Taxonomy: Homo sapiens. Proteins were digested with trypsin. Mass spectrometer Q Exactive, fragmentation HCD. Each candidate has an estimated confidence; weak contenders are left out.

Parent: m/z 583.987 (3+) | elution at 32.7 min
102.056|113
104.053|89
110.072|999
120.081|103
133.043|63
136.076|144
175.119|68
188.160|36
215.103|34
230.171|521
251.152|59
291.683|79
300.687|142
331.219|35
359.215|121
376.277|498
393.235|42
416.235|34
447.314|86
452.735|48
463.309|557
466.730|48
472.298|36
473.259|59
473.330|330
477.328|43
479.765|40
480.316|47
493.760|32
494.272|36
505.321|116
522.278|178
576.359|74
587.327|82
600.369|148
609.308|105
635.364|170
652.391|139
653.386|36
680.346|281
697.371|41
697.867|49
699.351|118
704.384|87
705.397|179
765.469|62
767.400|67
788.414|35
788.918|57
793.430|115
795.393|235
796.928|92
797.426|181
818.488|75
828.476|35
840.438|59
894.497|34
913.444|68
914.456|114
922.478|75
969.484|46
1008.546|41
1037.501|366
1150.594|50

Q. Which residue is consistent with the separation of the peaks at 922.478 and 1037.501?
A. With a residue mass of 115.027, aspartate (D) matches the gap of 115.023.

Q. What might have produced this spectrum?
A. {"[TMT6plex]-YESALEDLHSK[TMT6plex]": "almost certain"}

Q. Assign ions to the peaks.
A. E immonium at 102.06 | H immonium at 110.07 | Y immonium at 136.08 | cleaved tag at 230.17 | int LH at 251.15 | y3-H2O++ at 291.68 | y3++ at 300.69 | y1 at 376.28 | b1 at 393.24 | y2 at 463.31 | b2 at 522.28 | y3 at 600.37 | b3 at 609.31 | b4 at 680.35 | b5 at 793.43 | y5 at 828.48 | b6 at 922.48 | b7 at 1037.50 | b8 at 1150.59

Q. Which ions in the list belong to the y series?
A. y1, y2, y3 and y5.

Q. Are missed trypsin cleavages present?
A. None were missed.

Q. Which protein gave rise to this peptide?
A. Aldehyde oxidase (AOX1, Q06278), residues 549 to 559.

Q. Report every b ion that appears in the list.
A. b1, b2, b3, b4, b5, b6, b7 and b8.